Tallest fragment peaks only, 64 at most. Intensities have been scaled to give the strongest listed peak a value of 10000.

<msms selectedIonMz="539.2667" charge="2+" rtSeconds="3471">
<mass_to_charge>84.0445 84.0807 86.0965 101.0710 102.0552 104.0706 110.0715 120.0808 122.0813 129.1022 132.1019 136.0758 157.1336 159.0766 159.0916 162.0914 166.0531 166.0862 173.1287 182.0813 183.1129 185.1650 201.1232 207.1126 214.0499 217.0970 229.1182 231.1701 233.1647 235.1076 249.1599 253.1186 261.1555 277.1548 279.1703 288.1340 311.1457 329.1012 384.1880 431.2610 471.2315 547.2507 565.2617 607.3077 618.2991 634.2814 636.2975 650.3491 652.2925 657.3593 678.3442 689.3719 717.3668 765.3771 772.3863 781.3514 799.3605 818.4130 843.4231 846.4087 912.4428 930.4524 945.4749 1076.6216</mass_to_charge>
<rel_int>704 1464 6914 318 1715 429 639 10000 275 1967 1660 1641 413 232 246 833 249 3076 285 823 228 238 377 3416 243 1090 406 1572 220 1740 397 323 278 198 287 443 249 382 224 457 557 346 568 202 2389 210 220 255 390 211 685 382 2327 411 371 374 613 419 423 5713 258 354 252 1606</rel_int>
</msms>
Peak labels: 84.0807 K-NH3 immonium | 86.0965 L/I immonium | 120.0808 F immonium | 136.0758 Y immonium | 159.0766 internal SA | 166.0862 y_1 | 207.1126 a_2 | 217.0970 b_2-H2O | 235.1076 b_2 | 277.1548 y_4-NH3²⁺ | 279.1703 y_2 | 288.1340 b_3-H2O | 636.2975 b_6 | 657.3593 y_5 | 772.3863 y_6 | 781.3514 b_7-H2O | 799.3605 b_7 | 843.4231 y_7 | 912.4428 b_8 | 930.4524 y_8
Possible sequences:
1) FSADSKYIF	confident
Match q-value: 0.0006
Organism: Homo sapiens
Observed mass: 1076.519 Da

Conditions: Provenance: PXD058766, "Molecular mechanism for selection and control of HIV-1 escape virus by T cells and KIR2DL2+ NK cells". Organisms in this study: Homo sapiens and Human immunodeficiency virus 1. Recorded for this sample: strain: CD4.221-C*12:02; material: B lymphoblastoid cells; treatment: HIV-1 NL4-3 PolV472A infection; genotype: virus Pol V472A mutant; time: 3 days post infection; extract: HLA class I peptides (W6/32 immunoprecipitation); fraction: odd fraction pool. The peptides were analyzed without enzymatic digestion. The data come from Q Exactive HF.